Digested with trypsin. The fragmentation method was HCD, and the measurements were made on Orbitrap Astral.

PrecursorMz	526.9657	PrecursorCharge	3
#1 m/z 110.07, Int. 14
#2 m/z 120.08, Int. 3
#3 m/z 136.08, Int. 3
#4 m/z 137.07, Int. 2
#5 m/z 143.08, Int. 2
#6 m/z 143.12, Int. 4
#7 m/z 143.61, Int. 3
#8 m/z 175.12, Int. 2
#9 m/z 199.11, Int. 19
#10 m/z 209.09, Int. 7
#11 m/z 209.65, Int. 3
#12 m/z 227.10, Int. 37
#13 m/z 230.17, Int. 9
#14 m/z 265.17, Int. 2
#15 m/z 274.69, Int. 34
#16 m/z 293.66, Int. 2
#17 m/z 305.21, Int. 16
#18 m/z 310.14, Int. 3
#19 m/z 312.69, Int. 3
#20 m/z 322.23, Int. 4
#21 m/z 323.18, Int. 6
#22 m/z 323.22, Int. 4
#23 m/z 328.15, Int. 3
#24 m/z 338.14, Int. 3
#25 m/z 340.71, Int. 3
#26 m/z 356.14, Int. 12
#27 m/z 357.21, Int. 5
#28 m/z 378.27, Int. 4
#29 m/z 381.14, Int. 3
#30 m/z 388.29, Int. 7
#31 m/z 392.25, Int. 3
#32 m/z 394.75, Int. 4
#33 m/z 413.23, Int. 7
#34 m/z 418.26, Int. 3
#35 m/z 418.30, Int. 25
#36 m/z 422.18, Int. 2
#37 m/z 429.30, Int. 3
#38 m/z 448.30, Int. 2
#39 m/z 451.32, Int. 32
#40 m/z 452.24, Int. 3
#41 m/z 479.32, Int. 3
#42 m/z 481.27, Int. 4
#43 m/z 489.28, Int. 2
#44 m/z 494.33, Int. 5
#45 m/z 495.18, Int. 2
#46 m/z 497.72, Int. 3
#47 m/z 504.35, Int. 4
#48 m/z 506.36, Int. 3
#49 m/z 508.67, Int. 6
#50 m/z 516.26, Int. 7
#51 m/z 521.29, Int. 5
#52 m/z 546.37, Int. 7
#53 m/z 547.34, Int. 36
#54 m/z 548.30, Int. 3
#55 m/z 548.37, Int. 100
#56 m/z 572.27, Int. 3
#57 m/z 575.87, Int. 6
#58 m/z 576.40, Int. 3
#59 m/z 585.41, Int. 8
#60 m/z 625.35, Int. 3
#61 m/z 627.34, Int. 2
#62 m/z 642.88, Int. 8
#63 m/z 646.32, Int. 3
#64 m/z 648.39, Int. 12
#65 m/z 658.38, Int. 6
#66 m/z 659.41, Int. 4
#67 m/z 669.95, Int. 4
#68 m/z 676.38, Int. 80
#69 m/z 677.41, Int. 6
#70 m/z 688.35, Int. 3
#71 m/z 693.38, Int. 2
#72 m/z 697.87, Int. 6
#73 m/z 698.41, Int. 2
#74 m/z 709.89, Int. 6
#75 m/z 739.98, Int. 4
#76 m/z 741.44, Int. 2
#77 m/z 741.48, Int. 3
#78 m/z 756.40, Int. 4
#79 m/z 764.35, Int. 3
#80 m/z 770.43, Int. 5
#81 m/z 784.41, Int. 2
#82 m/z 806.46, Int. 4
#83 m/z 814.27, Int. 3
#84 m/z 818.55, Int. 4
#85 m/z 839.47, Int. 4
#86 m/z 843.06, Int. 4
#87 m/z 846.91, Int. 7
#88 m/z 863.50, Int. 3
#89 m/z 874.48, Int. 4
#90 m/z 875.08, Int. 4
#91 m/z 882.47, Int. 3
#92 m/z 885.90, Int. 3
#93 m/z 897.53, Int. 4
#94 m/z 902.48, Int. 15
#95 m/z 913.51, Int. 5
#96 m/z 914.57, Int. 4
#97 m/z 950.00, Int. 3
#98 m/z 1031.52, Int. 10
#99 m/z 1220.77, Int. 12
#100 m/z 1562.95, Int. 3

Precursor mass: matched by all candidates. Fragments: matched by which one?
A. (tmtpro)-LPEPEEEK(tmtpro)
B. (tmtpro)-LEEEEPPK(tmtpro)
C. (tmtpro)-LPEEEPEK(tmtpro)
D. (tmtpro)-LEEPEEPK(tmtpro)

Candidate D: (tmtpro)-LEEPEEPK(tmtpro). Looking at matched b and y ions, we get 3 for A, 7 for B, 5 for C and 10 for D.

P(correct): 0.99
Fragment annotation: internal-EP-CO 199.11, internal-EP-H2O 209.09, internal-EP 227.10, y2++ 274.69, intact tag 305.21, internal-EEP-H2O 338.14, internal-EEP 356.14, b1 418.30, y1 451.32, p-NH3+++ 521.29, b2 547.34, y2 548.37, a3 648.39, b3-H2O 658.38, y3-H2O 659.41, b3 676.38, y3 677.41, y4 806.46, a5 874.48, b5 902.48, b6 1031.52